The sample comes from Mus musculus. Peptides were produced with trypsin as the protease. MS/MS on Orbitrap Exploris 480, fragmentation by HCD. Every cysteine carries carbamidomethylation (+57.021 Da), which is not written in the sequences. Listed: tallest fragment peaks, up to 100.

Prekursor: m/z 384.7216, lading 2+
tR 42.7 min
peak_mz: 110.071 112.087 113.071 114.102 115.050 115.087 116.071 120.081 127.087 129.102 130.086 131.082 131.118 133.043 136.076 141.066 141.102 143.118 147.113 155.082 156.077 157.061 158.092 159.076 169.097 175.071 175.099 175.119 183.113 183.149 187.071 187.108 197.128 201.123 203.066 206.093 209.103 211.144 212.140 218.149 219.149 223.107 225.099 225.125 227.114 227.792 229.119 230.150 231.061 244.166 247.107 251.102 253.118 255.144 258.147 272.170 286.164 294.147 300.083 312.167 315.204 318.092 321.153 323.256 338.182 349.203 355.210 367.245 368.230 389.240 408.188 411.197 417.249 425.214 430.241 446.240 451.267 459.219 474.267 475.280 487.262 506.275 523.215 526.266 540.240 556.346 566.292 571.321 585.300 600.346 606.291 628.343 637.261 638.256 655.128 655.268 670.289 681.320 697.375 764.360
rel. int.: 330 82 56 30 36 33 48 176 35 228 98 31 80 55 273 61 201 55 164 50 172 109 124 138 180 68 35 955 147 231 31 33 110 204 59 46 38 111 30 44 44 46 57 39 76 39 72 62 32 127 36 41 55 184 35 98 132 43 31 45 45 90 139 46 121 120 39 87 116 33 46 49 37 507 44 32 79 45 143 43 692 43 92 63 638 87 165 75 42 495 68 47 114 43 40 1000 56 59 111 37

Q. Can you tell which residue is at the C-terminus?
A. Arginine, written R.

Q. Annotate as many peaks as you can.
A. 175.119 -> y1; 272.170 -> y2; 430.241 -> y4; 487.262 -> y5; 600.346 -> y6; 349.203 -> y7^2; 169.097 -> b2; 158.092 -> y1-17; 255.144 -> y2-17; 141.102 -> a2; 112.087 -> Imm-R-17

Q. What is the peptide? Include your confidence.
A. APLGASPR 99%